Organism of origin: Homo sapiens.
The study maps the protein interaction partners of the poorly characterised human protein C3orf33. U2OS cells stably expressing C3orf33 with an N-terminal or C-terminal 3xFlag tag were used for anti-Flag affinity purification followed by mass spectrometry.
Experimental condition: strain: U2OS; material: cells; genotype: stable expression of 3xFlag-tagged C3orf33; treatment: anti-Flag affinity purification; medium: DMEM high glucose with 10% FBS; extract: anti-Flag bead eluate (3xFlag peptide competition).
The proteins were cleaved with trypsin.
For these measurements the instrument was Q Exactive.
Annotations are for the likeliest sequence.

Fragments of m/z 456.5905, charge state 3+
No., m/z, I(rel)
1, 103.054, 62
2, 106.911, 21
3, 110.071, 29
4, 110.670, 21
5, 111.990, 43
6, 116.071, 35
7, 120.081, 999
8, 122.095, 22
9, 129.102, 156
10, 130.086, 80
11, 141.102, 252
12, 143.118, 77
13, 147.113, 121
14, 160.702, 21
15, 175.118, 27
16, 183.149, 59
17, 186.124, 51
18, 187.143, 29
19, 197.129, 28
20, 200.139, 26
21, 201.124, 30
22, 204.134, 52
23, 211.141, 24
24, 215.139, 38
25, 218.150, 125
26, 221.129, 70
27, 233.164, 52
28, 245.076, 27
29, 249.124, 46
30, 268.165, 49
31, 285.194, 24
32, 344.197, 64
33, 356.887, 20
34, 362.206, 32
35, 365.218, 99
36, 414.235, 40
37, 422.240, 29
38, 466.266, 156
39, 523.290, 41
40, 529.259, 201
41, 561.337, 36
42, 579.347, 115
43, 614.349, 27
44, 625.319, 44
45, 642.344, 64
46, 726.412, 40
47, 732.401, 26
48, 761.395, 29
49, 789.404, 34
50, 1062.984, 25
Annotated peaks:
* 120.08 = immonium F
* 129.10 = y1-H2O
* 130.09 = y1-NH3
* 147.11 = y1
* 186.12 = b1
* 187.14 = internal-LT-CO
* 197.13 = internal-LT-H2O
* 200.14 = y2-H2O
* 201.12 = y2-NH3
* 215.14 = internal-LT
* 218.15 = y2
* 221.13 = internal-TF-CO
* 245.08 = internal-ED
* 249.12 = internal-TF
* 268.17 = b2-NH3
* 285.19 = b2
* 344.20 = internal-FLT-H2O
* 362.21 = internal-FLT
* 365.22 = y3
* 414.24 = b3
* 466.27 = y4
* 529.26 = b4
* 561.34 = y5-H2O
* 579.35 = y5
* 614.35 = a5
* 625.32 = b5-NH3
* 642.34 = b5
* 726.41 = y6
Sequences that fit:
1. [Carbamidomethyl]-KVEDLFLTFAK: 85%
Mods: carbamidomethylation on the N-terminus | Formula: C65H102N14O18 | Explained intensity: 74% | From protein: Spectrin alpha chain, non-erythrocytic 1 (SPTAN1, Q13813) | Observed mass: 1366.750 Da | Order taken from the database: none